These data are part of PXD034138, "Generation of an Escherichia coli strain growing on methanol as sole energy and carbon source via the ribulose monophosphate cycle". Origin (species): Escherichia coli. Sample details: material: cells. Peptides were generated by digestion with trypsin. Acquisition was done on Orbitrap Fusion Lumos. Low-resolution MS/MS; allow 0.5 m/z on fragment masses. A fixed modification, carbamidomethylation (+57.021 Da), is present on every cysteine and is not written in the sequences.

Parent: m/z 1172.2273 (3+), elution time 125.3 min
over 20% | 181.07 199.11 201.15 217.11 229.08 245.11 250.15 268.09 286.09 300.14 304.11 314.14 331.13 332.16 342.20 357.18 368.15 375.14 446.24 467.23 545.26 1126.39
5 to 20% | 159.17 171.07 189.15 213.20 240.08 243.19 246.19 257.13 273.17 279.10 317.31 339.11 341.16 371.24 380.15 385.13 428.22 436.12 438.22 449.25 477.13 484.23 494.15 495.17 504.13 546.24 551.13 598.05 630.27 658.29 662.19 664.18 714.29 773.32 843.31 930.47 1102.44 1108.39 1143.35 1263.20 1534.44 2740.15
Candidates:
1. ESSVPFSYYDNQQKVVGYSQDYSNAIVEAVK (0.90)
Theoretical neutral mass: 3513.6576 Da; Precursor mass error: +0.7 ppm; Intensity explained: 36%; Protein's organism: Escherichia coli
Identified fragments:
m/z 286.09: b3-18
m/z 217.11: b2
m/z 545.26: y5
m/z 199.11: b2-18
m/z 229.08: y2-17
m/z 446.24: y4
m/z 304.11: b3
m/z 375.14: a4
m/z 317.31: y3
m/z 773.32: b13(2+)
m/z 273.17: y5(2+)
m/z 658.29: y6
m/z 159.17: y3(2+)
m/z 630.27: b6-17
m/z 246.19: y2
m/z 385.13: b4-18
m/z 546.24: y5 isotope
m/z 428.22: y4-18
m/z 449.25: b8(2+)
m/z 930.47: y9
m/z 189.15: a2